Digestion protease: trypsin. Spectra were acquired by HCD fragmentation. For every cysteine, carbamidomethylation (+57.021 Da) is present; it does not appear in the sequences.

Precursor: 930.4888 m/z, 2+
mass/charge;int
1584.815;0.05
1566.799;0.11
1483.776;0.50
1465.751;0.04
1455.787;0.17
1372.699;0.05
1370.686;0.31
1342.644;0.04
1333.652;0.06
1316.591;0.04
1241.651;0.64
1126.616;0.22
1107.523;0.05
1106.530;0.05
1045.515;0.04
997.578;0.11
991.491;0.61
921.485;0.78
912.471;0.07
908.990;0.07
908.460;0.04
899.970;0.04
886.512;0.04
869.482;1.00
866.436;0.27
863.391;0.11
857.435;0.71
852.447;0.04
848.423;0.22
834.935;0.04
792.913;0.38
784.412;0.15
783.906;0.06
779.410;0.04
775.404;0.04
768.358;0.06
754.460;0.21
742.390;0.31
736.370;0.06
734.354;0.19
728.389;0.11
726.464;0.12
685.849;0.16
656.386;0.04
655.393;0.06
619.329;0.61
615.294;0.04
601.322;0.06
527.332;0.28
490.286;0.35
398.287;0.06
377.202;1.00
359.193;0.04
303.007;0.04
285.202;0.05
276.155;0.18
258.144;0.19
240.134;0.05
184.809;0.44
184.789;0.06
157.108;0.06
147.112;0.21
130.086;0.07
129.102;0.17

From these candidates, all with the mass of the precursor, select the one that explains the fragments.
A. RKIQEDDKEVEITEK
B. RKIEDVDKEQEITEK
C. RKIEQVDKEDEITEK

Best fit: C

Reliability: secure, 99%
Annotation:
y(1)-H2O: 129.10
y(1)-NH3: 130.09
y(1): 147.11
y(2)-H2O: 258.14
y(2): 276.16
b(2): 285.20
y(3)-H2O: 359.19
y(3): 377.20
b(3): 398.29
y(4): 490.29
b(4): 527.33
y(5)-H2O: 601.32
y(5): 619.33
b(5): 655.39
b(11)^2+: 685.85
a(6): 726.46
y(6): 734.35
b(12)^2+: 742.39
b(6): 754.46
b(13)-H2O^2+: 783.91
b(13)^2+: 792.91
b(14)-H2O^2+: 848.42
y(14)^2+: 852.45
b(14)^2+: 857.44
y(7): 863.39
b(7): 869.48
prec-H2O^2+: 921.49
y(8): 991.49
b(8): 997.58
y(9): 1106.53
b(9): 1126.62
b(10): 1241.65
y(11): 1333.65
b(11): 1370.69
a(12): 1455.79
b(12)-H2O: 1465.75
b(12): 1483.78
b(13)-H2O: 1566.80
b(13): 1584.82